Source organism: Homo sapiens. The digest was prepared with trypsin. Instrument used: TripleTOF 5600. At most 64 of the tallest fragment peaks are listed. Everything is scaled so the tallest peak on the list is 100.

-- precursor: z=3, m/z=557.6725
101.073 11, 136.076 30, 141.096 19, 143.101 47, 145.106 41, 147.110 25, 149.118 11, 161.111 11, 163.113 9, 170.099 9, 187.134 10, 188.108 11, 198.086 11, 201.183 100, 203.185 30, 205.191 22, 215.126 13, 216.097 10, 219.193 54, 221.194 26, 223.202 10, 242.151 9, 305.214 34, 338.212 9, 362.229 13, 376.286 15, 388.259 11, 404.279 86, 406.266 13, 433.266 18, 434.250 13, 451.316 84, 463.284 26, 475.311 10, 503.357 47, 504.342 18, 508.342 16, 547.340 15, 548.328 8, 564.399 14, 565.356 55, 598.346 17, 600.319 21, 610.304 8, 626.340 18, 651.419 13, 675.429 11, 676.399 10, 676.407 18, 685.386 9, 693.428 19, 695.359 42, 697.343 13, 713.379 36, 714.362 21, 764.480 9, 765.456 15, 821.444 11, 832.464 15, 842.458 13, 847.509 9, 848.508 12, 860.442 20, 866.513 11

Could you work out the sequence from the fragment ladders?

Precursor m/z 557.6725, charge 3+, neutral mass 1669.996 Da.

y series | from C-terminus | start H2O + H+ (19.018):
y1 451.316: +432.298 = K(+304.21)
y2 508.342: +57.026 = G
y3 565.356: +57.014 = G
y4 693.428: +128.072 = Q
What is left from the last y ion to MH+: 977.57 = residues not identified by this step

From the N-terminus, the b series, with one proton (1.007) as its origin:
b1 404.279: +403.272 = V with the terminal +304.21
b2 503.357: +99.078 = V

Across the two ladders, b 503.357 to the complement of y 693.428: 475.23 = residues not identified by this step

What the steps support is [iTRAQ8plex]-VV<gap 475.23>QGGK[iTRAQ8plex]; they leave the rest open.

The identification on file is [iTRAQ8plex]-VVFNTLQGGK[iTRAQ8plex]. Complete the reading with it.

475.23 Da is FNTL, whose residues add up to 475.243.
Total: 1669.998 Da calculated, 1669.996 Da from the precursor.

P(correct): 0.99
Ions assigned: 451.316 (y1), 508.342 (y2), 565.356 (y3), 693.428 (y4), 404.279 (b1), 503.357 (b2), 548.328 (y3-NH3), 676.399 (y4-NH3), 847.509 (b5-H2O), 376.286 (a1), 101.073 (imm(Q)), 305.214 (whole tag)